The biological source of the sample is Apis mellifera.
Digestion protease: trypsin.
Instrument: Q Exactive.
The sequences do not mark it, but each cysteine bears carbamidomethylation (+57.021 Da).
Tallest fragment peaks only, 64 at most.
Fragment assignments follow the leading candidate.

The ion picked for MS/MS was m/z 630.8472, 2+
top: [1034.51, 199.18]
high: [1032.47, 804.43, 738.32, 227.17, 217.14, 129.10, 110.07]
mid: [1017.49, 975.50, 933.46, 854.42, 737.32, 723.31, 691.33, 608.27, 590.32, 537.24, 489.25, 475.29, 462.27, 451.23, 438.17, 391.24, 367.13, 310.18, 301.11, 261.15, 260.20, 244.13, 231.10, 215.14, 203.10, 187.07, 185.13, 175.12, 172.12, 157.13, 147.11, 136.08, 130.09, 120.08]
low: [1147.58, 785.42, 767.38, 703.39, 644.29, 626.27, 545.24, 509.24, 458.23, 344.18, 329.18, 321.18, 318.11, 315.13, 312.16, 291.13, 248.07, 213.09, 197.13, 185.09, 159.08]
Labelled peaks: y1-H2O at 129.10; y1-NH3 at 130.09; y1 at 147.11; int. DA-CO at 159.08; int. DA at 187.07; int. IT-H2O at 197.13; a2 at 199.18; int. TE-CO at 203.10; int. TE-H2O at 213.09; int. IT at 215.14; b2 at 227.17; int. TE at 231.10; y2 at 260.20; int. NDA at 301.11; int. DAM at 318.11; int. ITE at 344.18; y3 at 391.24; y8-H2O 2+ at 458.23; y4 at 462.27; y6 at 691.33; y7 at 804.43; y8 at 933.46; y9-NH3 at 1017.49; y9 at 1034.51; y10 at 1147.58
Peptide call: LITELNDAMLK (almost certain, 99%)
Modified residues: none; Formula: C55H97N13O18S; Precursor error: +0.3 ppm; Matched intensity: 51%; Bonds covered: 9 of 10; Protein match: Probable enoyl-CoA hydratase, mitochondrial (409150, A0A7M7G0I9); Residues whose order the peaks leave open: N6-D7